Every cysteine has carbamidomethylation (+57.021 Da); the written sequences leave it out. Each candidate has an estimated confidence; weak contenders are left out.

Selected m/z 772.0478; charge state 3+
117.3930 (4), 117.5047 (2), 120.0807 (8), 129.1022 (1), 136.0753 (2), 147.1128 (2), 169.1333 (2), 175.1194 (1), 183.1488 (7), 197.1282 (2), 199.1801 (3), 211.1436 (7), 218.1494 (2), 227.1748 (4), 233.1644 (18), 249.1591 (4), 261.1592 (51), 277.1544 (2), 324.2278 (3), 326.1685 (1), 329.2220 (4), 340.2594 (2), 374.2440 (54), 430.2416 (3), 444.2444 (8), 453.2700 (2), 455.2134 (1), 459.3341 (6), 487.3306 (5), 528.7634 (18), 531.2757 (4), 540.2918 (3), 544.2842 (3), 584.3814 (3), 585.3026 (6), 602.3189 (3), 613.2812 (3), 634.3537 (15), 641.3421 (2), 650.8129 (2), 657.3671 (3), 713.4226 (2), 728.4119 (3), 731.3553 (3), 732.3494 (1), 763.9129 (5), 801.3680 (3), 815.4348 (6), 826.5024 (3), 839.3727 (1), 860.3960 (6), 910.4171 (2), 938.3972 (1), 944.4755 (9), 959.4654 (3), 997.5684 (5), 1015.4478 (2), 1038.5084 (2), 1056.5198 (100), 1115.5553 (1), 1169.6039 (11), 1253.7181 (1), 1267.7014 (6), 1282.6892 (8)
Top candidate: ESDLDKLATAAIADVCTPGNPR
Conf.: 90%
Mods: only the fixed ones
Precursor mass error: -2.4 ppm
Matched intensity: 2%
Bonds covered: 6 of 21
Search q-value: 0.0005
Order not fixed by the main ion series: E1-A11, I12-A13, D14-V15, P18-P21
Annotation:
y7: 801.3680
y5: 540.2918
y9: 1015.4478
y6: 641.3421
b11: 1115.5553
y1: 175.1194
Likely also present: FLLLPVEEASPEAK, charge 2, m/z 771.92; its peaks: y1 147.1128, y2 218.1494, b2 261.1592, b3 374.2440, y4 444.2444, b4 487.3306, y5 531.2757, b5 584.3814, y6 602.3189, y7 731.3553, y8 860.3960, y9 959.4654, y10 1056.5198, y11 1169.6039, y12 1282.6892

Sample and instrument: Proteins were digested with trypsin. Note that the data were acquired on Orbitrap Exploris 480 with HCD fragmentation.